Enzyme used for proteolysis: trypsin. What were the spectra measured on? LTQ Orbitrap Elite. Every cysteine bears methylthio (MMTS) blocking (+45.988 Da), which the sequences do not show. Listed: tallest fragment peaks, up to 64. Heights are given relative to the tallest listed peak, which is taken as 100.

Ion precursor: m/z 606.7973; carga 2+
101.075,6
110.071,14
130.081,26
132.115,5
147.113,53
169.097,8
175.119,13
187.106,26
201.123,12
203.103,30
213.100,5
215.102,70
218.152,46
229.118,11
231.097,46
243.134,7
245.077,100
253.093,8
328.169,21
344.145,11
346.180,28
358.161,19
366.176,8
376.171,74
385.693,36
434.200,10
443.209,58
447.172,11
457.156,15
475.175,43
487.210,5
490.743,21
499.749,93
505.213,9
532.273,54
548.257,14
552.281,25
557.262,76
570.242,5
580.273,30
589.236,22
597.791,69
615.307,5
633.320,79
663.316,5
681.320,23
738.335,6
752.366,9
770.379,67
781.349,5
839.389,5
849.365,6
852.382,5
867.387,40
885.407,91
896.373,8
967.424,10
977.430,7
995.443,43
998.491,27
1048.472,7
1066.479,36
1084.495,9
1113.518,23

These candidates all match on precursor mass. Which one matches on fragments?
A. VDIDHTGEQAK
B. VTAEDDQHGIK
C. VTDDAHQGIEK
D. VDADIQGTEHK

The answer is VDIDHTGEQAK, option A. Looking at matched b and y ions, we get 20 for A, 6 for B, 5 for C and 7 for D.

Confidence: near certain
Peak annotations:
ion	m/z
imm H	110.071
y1	147.113
a2	187.106
y2-NH3	201.123
b2	215.102
y2	218.152
int DI	229.118
int DH	253.093
int DID	344.145
int IDH	366.176
y7^2	385.693
b8^2	434.200
b4	443.209
y9-H2O^2	490.743
y9^2	499.749
y5	532.273
y10-H2O^2	548.257
a5	552.281
y10^2	557.262
b5	580.273
p-H2O^2	597.791
y6-H2O	615.307
y6	633.320
b6-H2O	663.316
b6	681.320
b7	738.335
y7-H2O	752.366
y7	770.379
a8	839.389
b8	867.387
y8	885.407
b9-H2O	977.430
b9	995.443
y9	998.491
b10-H2O	1048.472
b10	1066.479
y10	1113.518